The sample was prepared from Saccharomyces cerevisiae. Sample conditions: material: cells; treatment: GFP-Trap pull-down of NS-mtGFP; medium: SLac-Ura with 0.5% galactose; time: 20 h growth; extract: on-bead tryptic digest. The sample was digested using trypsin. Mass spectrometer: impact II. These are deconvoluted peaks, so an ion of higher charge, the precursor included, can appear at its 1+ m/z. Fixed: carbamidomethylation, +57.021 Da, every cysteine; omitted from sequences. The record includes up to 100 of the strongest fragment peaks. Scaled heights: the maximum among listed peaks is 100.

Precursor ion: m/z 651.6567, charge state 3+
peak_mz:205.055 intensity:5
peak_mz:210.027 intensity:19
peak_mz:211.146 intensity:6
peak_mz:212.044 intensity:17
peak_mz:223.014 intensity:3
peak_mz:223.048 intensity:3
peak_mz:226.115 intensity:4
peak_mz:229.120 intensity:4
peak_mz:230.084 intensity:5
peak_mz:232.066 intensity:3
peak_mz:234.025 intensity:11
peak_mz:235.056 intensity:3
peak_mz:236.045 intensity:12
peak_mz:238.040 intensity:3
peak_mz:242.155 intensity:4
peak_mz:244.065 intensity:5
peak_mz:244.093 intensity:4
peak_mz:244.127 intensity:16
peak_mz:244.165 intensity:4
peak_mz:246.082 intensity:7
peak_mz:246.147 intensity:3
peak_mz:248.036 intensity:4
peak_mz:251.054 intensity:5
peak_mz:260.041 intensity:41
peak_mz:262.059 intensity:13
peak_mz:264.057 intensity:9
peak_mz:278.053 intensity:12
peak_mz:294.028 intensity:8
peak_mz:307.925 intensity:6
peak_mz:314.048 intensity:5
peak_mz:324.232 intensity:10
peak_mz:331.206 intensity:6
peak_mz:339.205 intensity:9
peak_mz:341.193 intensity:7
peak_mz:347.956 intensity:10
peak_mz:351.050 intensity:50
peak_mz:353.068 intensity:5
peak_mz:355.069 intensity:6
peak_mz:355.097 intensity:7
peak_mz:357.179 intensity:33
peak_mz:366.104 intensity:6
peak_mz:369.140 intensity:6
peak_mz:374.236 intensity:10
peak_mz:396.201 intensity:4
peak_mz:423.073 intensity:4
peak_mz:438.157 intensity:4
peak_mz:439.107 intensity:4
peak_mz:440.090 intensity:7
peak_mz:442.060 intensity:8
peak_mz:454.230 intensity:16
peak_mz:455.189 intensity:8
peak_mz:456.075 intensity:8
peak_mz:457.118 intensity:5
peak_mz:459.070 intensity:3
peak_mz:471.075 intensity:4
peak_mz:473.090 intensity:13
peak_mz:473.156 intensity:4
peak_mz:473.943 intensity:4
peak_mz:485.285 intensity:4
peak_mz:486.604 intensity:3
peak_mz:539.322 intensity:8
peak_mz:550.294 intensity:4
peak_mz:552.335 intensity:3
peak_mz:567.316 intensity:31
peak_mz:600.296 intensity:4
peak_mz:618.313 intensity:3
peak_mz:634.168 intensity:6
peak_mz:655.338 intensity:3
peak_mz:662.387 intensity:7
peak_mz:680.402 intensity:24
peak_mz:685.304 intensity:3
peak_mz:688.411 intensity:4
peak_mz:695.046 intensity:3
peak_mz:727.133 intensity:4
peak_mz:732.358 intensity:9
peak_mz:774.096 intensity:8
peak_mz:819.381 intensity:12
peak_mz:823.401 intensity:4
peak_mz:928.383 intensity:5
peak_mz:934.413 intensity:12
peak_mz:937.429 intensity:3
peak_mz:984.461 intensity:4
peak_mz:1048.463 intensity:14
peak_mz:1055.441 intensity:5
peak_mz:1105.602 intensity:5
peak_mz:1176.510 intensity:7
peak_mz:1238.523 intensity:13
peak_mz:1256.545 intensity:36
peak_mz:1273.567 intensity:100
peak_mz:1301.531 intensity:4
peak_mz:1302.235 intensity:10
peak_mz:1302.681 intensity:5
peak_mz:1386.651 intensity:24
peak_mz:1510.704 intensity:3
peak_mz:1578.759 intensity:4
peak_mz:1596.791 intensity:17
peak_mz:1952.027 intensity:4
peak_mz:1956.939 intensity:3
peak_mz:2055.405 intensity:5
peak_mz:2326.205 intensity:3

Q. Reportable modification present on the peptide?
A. No, none.

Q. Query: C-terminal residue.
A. K, that is, lysine.

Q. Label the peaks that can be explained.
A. {"y3": 374.236, "y5": 618.313, "y6": 732.358, "y7": 819.381, "y8": 934.413, "y9": 1048.463, "y10": 1176.510, "y11": 1273.567, "y12": 1386.651, "y14": 1596.791, "b2": 229.120, "b3": 357.179, "b4": 454.230, "b5": 567.316, "b6": 680.402, "y5-H2O": 600.296, "y11-NH3": 1256.545, "y12-NH3++": 685.304, "y14-H2O": 1578.759, "b5-NH3": 550.294, "b6-H2O": 662.387, "a5": 539.322, "int(PIL)": 324.232, "int(QPI)": 339.205, "int(PQND)": 455.189}

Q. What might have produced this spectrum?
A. LDQPILPQNDSNEDNLK (0.99)

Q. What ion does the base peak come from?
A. At m/z 1273.567: y11, corresponding to the last 11 residues (PQNDSNEDNLK), charge 1+.

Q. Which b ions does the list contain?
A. b2, b3, b4, b5 and b6.

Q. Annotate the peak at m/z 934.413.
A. Assignment for m/z 934.413: y8, i.e. the last 8 residues (DSNEDNLK), charge 1+.